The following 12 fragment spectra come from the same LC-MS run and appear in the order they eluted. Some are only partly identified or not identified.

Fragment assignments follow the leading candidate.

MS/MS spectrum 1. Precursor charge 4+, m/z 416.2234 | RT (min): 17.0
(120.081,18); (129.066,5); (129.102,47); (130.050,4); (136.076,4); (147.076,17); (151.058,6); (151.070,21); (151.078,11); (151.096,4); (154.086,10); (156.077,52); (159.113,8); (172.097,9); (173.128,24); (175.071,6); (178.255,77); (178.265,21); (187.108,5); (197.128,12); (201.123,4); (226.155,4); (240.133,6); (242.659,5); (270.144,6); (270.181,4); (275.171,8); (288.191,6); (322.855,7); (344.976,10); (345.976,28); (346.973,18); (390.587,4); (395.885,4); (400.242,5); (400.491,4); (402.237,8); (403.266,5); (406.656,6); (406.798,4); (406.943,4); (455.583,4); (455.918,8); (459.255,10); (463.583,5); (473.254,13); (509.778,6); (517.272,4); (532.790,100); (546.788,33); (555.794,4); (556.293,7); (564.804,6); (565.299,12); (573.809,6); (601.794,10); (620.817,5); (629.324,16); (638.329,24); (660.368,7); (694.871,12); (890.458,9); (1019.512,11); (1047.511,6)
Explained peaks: 147.076 y1; 275.171 y2; 403.266 y3; 660.368 y6; 890.458 y8; 509.778 y9^2; 573.809 y10^2; 638.329 y11^2; 694.871 y12^2; 463.583 y12^3; 187.108 b2; 129.066 y1-H2O; 130.050 y1-NH3; 564.804 y10-H2O^2; 565.299 y10-NH3^2; 629.324 y11-H2O^2; 159.113 a2
First choice: VSSIEQKTEGAEKKQ - 99%
Precursor mass error: +0.8 ppm; Neutral mass: 1660.864 Da; Order not shown by the fragments: V1-S2, T8-E9, G10-E12

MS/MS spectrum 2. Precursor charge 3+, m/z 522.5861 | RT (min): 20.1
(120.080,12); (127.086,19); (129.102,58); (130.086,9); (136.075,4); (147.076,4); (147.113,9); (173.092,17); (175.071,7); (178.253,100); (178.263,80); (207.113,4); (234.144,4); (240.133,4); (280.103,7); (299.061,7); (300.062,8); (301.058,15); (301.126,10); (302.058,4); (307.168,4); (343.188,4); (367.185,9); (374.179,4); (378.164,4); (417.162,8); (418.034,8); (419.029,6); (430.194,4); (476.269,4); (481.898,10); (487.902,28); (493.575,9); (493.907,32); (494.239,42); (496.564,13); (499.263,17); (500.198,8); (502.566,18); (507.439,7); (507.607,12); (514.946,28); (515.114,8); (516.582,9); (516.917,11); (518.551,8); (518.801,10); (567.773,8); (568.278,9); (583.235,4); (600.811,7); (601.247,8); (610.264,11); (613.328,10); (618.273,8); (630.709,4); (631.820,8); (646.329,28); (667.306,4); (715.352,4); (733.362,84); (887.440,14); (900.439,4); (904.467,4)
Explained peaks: 147.113 y1; 234.144 y2; 476.269 y4; 613.328 y5; 307.168 y5^2; 900.439 y8; 567.773 y10^2; 631.820 y11^2; 493.575 y13^3; 175.071 b2; 610.264 b11^2; 129.102 y1-H2O; 130.086 y1-NH3; 147.076 a2; 516.582 prec-H2O^3; 136.075 Y immonium; 516.917 prec-H2O^3+i; 568.278 y10^2+i
First choice: SSEKAYSEAHEISK - 90%
Precursor mass error: -0.3 ppm; Neutral mass: 1564.736 Da; Order not shown by the fragments: A5-Y6, S7-A9

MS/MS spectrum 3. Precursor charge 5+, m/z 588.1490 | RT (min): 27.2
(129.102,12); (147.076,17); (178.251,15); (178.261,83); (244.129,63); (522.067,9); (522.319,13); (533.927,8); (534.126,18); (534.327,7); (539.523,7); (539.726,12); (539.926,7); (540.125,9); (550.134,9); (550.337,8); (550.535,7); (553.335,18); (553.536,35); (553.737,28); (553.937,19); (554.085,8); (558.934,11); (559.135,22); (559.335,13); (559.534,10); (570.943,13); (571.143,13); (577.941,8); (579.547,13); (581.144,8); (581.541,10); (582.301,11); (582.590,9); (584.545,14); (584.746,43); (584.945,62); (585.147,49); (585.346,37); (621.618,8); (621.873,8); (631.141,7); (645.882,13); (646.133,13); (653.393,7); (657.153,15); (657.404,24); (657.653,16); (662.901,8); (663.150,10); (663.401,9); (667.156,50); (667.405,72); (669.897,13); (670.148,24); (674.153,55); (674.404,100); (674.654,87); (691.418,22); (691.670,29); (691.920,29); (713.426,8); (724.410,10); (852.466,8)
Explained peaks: 147.076 y1; 244.129 y2; 724.410 y6; 852.466 y7; 553.335 y22^5; 674.404 y11-NH3^2; 584.545 prec-H2O^5; 584.746 prec-NH3^5; 553.536 y22^5+i; 553.737 y22^5+2i; 553.937 y22^5+3i; 584.945 prec-NH3^5+i; 585.147 prec-NH3^5+2i; 585.346 prec-NH3^5+3i
First choice: SSHKTFRIKRFLAKKQKQNRPIPQ - 60%
Neutral mass: 2935.709 Da

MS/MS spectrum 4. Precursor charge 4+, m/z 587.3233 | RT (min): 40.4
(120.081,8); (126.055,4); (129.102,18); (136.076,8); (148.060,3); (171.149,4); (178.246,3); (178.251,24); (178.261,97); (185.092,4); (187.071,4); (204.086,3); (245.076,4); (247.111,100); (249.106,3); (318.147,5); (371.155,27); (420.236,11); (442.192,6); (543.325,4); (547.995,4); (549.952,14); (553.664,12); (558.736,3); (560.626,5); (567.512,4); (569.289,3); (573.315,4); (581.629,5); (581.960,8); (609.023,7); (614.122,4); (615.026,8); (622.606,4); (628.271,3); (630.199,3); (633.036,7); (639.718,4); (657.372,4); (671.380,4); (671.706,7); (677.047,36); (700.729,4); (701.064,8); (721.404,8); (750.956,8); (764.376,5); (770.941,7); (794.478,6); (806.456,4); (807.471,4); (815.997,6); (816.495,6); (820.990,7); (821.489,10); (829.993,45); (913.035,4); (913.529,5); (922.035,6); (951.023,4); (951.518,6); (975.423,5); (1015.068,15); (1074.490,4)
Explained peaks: 247.111 y2; 318.147 y3; 750.956 b15^2; 794.478 b16^2; 829.993 b17^2; 553.664 b17^3; 922.035 b19^2; 615.026 b19^3; 1015.068 b21^2; 677.047 b21^3; 700.729 b22^3; 120.081 b3-H2O^2; 820.990 b17-H2O^2; 913.035 b19-H2O^2; 913.529 b19-NH3^2; 185.092 int PS; 187.071 int AD; 371.155 int PSAD; 442.192 int PSADA; 701.064 b22^3+i; 821.489 b17-H2O^2+i
First choice: KAGAHLQGGAKRVIISAPSADAPM - 90%
Precursor mass error: +0.1 ppm; Neutral mass: 2345.264 Da; Order not shown by the fragments: K1-I15, P18-S19, A20-D21, P23-M24

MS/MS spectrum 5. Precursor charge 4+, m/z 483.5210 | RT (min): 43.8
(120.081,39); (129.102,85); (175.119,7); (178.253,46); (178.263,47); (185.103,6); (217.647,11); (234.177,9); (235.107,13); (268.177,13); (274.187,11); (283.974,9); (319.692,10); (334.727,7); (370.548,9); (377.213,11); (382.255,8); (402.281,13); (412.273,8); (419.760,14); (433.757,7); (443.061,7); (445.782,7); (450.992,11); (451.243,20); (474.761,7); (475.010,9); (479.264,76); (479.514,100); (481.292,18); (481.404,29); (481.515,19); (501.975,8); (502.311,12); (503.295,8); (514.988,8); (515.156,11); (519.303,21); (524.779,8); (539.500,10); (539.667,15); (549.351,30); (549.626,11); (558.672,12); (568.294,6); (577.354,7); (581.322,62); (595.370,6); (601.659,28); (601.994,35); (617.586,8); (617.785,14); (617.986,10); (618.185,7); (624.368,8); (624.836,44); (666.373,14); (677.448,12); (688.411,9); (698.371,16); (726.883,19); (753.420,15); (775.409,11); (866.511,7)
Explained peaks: 581.322 y10^2; 624.836 y11^2; 698.371 y12^2; 726.883 y13^2; 775.409 y14^2; 549.626 y15^3; 601.659 y16^3; 382.255 b3; 268.177 b2-NH3; 519.303 b5-NH3; 666.373 b6-NH3; 479.264 prec-NH3^4; 120.081 F immonium; 479.514 prec-NH3^4+i; 601.994 y16^3+i
First choice: KRPPGFSPFRSSRIGEI - 90%
Precursor mass error: +0.6 ppm; Neutral mass: 1930.055 Da; Order not shown by the fragments: P8-I17

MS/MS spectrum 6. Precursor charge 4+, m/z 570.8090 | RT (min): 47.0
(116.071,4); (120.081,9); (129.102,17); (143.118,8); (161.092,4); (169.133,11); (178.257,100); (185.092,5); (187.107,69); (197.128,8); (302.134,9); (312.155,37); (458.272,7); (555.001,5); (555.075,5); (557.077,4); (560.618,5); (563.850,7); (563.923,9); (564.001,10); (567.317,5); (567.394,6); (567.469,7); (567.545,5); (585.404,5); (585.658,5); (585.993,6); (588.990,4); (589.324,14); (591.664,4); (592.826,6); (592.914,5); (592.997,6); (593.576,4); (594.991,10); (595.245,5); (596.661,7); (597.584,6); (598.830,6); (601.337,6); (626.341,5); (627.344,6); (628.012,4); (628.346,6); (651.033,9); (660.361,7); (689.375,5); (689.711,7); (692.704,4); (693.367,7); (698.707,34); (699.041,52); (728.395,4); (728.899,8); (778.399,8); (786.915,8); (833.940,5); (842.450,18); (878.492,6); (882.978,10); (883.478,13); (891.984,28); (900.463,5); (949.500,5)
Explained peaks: 187.107 y2; 302.134 y3; 778.399 b14^2; 842.450 b15^2; 891.984 b16^2; 594.991 b16^3; 627.344 b17^3; 660.361 b18^3; 698.707 b19^3; 833.940 b15-NH3^2; 882.978 b16-H2O^2; 883.478 b16-NH3^2; 312.155 int PVD; 699.041 b19^3+i
First choice: GTGQKQIWRIEGSNKVPVDPA - 90%
Precursor mass error: +2.0 ppm; Neutral mass: 2279.207 Da; Order not shown by the fragments: G1-N14, P20-A21

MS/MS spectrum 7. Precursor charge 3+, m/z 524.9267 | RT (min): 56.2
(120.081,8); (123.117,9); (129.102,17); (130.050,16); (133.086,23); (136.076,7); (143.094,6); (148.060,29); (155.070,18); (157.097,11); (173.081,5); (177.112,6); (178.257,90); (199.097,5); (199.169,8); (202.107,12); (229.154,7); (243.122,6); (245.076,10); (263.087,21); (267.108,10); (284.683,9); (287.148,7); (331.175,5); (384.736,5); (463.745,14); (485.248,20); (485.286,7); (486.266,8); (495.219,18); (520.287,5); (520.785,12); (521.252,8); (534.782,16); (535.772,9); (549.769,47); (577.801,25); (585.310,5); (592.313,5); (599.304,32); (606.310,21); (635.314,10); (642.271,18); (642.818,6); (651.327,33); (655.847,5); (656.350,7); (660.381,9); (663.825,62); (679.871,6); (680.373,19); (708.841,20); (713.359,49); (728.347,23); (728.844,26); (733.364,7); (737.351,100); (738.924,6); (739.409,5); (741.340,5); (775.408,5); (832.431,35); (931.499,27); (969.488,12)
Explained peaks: 148.060 y1; 263.087 y2; 642.271 y5; 741.340 y6; 651.327 y10^2; 708.841 y11^2; 737.351 y12^2; 157.097 b2; 832.431 b7; 931.499 b8; 534.782 b9^2; 599.304 b10^2; 655.847 b11^2; 713.359 b12^2; 130.050 y1-H2O; 245.076 y2-H2O; 642.818 y10-NH3^2; 728.347 y12-H2O^2; 728.844 y12-NH3^2; 129.102 a2; 267.108 int HE; 495.219 int HELD; 136.076 Y immonium; 656.350 b11^2+i
First choice: VGDYRQLVHELDE - 99%
Precursor mass error: +0.2 ppm; Neutral mass: 1571.758 Da; Order not shown by the fragments: Y4-L7

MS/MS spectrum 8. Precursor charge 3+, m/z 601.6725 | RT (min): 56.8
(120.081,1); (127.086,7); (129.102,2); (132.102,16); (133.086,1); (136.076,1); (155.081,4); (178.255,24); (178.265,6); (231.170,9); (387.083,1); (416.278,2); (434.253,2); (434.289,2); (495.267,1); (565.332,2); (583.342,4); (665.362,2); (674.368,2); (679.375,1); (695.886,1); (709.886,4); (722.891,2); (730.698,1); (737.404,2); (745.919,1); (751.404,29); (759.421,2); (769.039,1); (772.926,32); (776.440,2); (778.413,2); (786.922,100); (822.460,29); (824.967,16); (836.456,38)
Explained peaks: 132.102 y1; 231.170 y2; 776.440 y14^2; 824.967 y15^2; 155.081 b2; 679.375 b12^2; 722.891 b13^2; 751.404 b14^2; 786.922 b15^2; 836.456 b16^2; 778.413 b15-NH3^2; 127.086 a2
First choice: GPPPRPQLRATWSGAVL - 90%
Precursor mass error: +0.3 ppm; Neutral mass: 1801.996 Da; Order not shown by the fragments: G1-P2, P4-W12

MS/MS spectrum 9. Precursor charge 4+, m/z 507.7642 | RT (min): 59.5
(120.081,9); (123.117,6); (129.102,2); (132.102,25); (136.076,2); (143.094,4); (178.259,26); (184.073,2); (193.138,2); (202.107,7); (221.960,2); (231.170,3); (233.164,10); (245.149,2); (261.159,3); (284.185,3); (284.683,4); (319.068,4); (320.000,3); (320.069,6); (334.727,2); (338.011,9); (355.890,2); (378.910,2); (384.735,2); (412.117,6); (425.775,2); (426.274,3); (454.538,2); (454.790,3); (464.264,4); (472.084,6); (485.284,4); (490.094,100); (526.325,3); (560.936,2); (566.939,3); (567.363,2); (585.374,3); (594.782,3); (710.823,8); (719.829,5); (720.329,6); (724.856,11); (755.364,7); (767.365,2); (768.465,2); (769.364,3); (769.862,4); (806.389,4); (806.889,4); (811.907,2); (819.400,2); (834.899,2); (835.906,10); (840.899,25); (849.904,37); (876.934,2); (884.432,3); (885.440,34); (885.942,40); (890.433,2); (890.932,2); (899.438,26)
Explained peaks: 132.102 y1; 231.170 y2; 261.159 b2; 724.856 b11^2; 806.389 b12^2; 849.904 b13^2; 566.939 b13^3; 899.438 b14^2; 840.899 b13-H2O^2; 890.433 b14-H2O^2; 890.932 b14-NH3^2; 233.164 a2; 120.081 F immonium; 136.076 Y immonium; 806.889 b12^2+i
First choice: FLYEYARRHPDYSVVL - 90%
Precursor mass error: +0.6 ppm; Neutral mass: 2027.028 Da; Order not shown by the fragments: F1-L2, Y3-D11

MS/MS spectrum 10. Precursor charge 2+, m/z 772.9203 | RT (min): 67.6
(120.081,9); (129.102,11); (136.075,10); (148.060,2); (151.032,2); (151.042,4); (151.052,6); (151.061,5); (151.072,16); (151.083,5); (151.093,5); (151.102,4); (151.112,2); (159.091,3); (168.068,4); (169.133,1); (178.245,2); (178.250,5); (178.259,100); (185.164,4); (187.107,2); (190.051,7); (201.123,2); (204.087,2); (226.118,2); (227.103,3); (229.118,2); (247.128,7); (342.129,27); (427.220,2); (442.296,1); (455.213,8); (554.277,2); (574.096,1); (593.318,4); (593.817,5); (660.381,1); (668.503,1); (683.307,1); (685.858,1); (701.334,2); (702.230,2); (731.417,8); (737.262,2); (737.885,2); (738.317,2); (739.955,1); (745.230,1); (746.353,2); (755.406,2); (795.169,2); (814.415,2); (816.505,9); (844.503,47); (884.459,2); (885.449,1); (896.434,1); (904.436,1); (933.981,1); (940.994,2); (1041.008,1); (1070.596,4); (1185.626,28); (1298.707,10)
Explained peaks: 148.060 y1; 247.128 y2; 701.334 y6; 814.415 y7; 885.449 y8; 660.381 b6; 731.417 b7; 844.503 b8; 1070.596 b10; 1185.626 b11; 593.318 b11^2; 1298.707 b12; 229.118 y2-H2O; 816.505 a8; 342.129 int PED; 455.213 int LPED; 554.277 int PEDLV; 136.075 Y immonium; 593.817 b11^2+i
First choice: IGARVYALPEDLVE - 99%
Precursor mass error: +0.9 ppm; Neutral mass: 1543.826 Da; Order not shown by the fragments: I1-Y6, P9-E10

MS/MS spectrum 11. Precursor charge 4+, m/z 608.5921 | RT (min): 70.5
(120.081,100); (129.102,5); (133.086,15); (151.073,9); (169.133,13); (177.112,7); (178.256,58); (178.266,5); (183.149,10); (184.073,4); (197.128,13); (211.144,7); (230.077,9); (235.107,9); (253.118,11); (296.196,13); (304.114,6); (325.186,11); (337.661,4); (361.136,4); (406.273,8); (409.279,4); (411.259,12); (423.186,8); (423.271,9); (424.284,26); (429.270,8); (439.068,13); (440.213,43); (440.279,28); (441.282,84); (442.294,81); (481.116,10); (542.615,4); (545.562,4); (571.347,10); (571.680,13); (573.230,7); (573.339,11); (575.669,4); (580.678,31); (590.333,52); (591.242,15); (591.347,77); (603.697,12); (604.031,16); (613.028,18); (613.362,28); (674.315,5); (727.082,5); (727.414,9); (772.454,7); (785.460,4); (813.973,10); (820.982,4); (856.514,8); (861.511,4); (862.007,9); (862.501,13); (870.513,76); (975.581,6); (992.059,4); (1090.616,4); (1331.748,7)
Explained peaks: 253.118 y2; 197.128 b2; 296.196 b3; 409.279 b4; 785.460 b13^2; 813.973 b14^2; 870.513 b15^2; 580.678 b15^3; 613.028 b16^3; 975.581 b17^2; 727.082 b19^3; 235.107 y2-H2O; 674.315 y6-H2O; 861.511 b15-H2O^2; 862.007 b15-NH3^2; 169.133 a2; 325.186 int PIN; 440.213 int PIND; 120.081 F immonium; 613.362 b16^3+i; 727.414 b19^3+i; 862.501 b15-NH3^2+i
First choice: PVVIKNKTWKFVEGLPINDFS - 90%
Precursor mass error: +3.4 ppm; Neutral mass: 2430.339 Da; Order not shown by the fragments: P1-V2, K5-E13, N18-D19, F20-S21

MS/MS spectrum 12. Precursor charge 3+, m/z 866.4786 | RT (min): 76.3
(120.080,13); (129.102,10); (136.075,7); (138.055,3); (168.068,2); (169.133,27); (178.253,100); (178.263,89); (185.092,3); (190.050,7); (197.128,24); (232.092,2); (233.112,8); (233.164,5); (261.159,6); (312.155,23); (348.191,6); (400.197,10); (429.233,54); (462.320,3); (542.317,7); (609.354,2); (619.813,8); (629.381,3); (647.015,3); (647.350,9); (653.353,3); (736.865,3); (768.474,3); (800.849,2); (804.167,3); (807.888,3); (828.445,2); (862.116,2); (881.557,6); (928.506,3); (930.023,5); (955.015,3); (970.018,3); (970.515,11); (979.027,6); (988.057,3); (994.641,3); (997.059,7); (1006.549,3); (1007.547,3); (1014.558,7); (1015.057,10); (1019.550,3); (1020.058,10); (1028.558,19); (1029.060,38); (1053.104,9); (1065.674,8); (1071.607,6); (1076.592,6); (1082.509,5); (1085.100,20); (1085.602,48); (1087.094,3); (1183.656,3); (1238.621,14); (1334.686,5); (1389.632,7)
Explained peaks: 233.112 y2; 429.233 y4; 542.317 y5; 768.474 b7; 881.557 b8; 994.641 b9; 1065.674 b10; 928.506 b17^2; 979.027 b18^2; 1028.558 b19^2; 1085.100 b20^2; 312.155 b3-NH3; 970.018 b18-H2O^2; 970.515 b18-NH3^2; 1019.550 b19-H2O^2; 1076.592 b20-NH3^2; 1029.060 b19^2+i; 1085.602 b20^2+i
First choice: (ac)-ASKRALVILAKGAEEM(ox)ETVIPVDV - 80%; alternatively ASK(ac)RALVILAKGAEEM(ox)ETVIPVDV - 10%
The peaks do not settle the modification site.
Neutral mass: 2596.414 Da

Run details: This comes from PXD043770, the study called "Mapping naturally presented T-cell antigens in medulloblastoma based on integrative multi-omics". Sample origin: Homo sapiens. Experimental condition: material: brain tumor tissue; clinical group: medulloblastoma; extract: HLA class II immunoprecipitation (Tü39 and L243). Undigested sample; no protease applied. The peptide ions were fragmented by HCD; the mass spectrometer was Orbitrap Fusion Lumos.